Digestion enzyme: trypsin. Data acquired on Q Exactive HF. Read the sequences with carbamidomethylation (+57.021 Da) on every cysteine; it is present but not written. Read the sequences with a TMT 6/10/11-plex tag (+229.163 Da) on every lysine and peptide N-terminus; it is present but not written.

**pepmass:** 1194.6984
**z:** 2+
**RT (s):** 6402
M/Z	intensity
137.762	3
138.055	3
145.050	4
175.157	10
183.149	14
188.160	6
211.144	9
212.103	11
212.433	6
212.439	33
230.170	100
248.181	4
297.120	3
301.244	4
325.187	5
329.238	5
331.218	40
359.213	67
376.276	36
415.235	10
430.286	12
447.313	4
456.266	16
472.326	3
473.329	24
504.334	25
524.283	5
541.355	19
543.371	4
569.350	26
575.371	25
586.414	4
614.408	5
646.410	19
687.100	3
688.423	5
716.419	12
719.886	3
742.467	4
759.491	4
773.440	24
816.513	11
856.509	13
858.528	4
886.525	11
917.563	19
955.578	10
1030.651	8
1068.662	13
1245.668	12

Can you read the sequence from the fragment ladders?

From precursor m/z 1194.6984 and charge 2+, the neutral mass comes to 2387.382 Da.

From a start of water plus a proton (19.018), the y ions read from the C-terminal end:
y1 376.276: +357.258 = K(+229.16)
y2 447.313: +71.037 = A
y3 504.334: +57.021 = G
y4 575.371: +71.037 = A
y5 646.410: +71.039 = A
y6 759.491: +113.081 = L/I
y7 816.513: +57.022 = G
y8 917.563: +101.050 = T
y9 1030.651: +113.088 = L/I
Mass difference, last y ion to MH+: 1357.74 = an unread stretch

Take a proton (1.007) as the start and read the b series from the N-terminus:
b1 359.213: +358.206 = E with the terminal +229.16
b2 456.266: +97.053 = P
b3 569.350: +113.084 = L/I
b4 716.419: +147.069 = F
b5 773.440: +57.021 = G
b6 886.525: +113.085 = L/I
b(n) 1245.668: +359.143 = an unread stretch

Given the precursor mass, the b ion at 1245.668 and the y ion at 1030.651 break bonds that are 113.08 apart: L/I

So far the sequence reads EPLFGL[359.143]LLTGLAAGAK, with masses in place of the unread parts. L is written for L/I.

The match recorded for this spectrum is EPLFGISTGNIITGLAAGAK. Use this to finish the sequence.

The gap of 359.143 is STGN, calculated 359.144.
Calculated mass 2387.383 Da; observed 2387.382 Da.

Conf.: confident, 99%
Fragment assignments: {"183.15": "internal PL-28", "211.14": "internal PL", "230.17": "whole tag", "331.22": "a1", "359.21": "b1", "376.28": "y1", "415.24": "internal PLFG", "430.29": "y2-17", "447.31": "y2", "456.27": "b2", "504.33": "y3", "541.36": "a3", "569.35": "b3", "575.37": "y4", "646.41": "y5", "688.42": "a4", "716.42": "b4", "742.47": "y6-17", "759.49": "y6", "773.44": "b5", "816.51": "y7", "858.53": "a6", "886.53": "b6", "917.56": "y8", "1030.65": "y9", "1245.67": "b10"}